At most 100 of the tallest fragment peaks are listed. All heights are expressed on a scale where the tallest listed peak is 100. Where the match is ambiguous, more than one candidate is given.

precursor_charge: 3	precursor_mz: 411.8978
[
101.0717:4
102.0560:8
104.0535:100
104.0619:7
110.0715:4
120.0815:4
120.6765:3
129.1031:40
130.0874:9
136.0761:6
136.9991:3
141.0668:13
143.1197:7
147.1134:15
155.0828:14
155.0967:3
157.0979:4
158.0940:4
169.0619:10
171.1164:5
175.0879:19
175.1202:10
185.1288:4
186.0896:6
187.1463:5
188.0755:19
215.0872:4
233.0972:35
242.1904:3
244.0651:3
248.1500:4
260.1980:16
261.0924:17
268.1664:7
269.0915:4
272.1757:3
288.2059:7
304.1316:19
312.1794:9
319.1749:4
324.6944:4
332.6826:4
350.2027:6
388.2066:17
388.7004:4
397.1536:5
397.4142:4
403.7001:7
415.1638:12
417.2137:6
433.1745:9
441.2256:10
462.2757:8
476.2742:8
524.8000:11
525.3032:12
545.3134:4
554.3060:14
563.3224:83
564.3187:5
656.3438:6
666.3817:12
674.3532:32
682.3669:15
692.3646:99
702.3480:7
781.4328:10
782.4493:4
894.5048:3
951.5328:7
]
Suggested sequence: ANPGLVQLEHR [0.90]
Elemental formula: C53H88N18O16
Order not fixed by the main ion series: A1-N2
Matched peaks: 101.07 is Q immonium, 102.06 is E immonium, 110.07 is H immonium, 158.09 is a2, 169.06 is b2-NH3, 175.12 is y1, 186.09 is b2, 312.18 is y2, 332.68 is y5-H2O^2, 350.20 is y9^3, 441.23 is y3, 476.27 is y8^2, 524.80 is y9^2, 525.30 is y9^2 13C, 554.31 is y4, 682.37 is y5, 781.43 is y6, 894.50 is y7, 951.53 is y8

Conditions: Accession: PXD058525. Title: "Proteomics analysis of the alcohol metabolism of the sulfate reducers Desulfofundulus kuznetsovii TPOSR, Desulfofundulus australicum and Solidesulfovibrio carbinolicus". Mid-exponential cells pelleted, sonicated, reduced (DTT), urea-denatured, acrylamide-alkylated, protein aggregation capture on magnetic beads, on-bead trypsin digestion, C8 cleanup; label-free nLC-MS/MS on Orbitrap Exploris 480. Recorded for this sample: material: cells; genotype: wild type; treatment: electron donor: methanol; dose: 20 mM; medium: sulfate basal medium with cobalt and vitamin B12; time: mid-exponential phase. Proteolysis: trypsin. For these measurements the instrument was Orbitrap Exploris 480 and fragmentation was done by HCD.